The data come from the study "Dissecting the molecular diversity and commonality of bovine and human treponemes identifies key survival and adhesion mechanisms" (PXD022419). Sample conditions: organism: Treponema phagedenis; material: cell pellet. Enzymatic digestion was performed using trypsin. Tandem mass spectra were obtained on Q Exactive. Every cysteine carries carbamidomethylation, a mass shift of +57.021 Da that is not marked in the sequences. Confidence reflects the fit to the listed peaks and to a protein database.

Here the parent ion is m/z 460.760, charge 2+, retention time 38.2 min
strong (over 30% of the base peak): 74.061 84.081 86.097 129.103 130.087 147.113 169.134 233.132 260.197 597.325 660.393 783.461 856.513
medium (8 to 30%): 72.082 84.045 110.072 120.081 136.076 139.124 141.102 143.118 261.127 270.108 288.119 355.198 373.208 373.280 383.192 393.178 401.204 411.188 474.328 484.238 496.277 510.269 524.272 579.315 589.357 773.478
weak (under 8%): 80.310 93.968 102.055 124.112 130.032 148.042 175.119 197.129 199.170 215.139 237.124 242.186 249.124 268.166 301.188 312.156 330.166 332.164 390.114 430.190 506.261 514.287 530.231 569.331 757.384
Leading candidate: M(ox)LADTIIK
Certainty: 0.99
Modified residues: oxidation on M1 | Calculated monoisotopic mass: 919.5049 Da | Explained intensity: 64% | Protein match: Protein translocase subunit SecA (secA, A0AAE6M922) | Position in protein: 1-8 | Stretches of unproven order: none
Ion assignments:
T immonium: 74.061
K-NH3 immonium: 84.081
L/I immonium: 86.097
y1-H2O: 129.103
y1-NH3: 130.087
y1: 147.113
b2-CH4SO: 197.129
a2: 233.132
y2-H2O: 242.186
y2: 260.197
b2: 261.127
b3-CH4SO: 268.166
internal ADT-H2O: 270.108
internal ADT: 288.119
internal DTI-H2O: 312.156
internal DTI: 330.166
b3: 332.164
y3: 373.280
b4-CH4SO: 383.192
internal LADT: 401.204
y4: 474.328
b5-CH4SO: 484.238
b5-H2O: 530.231
y5: 589.357
b6-CH4SO: 597.325
y6: 660.393
y7: 773.478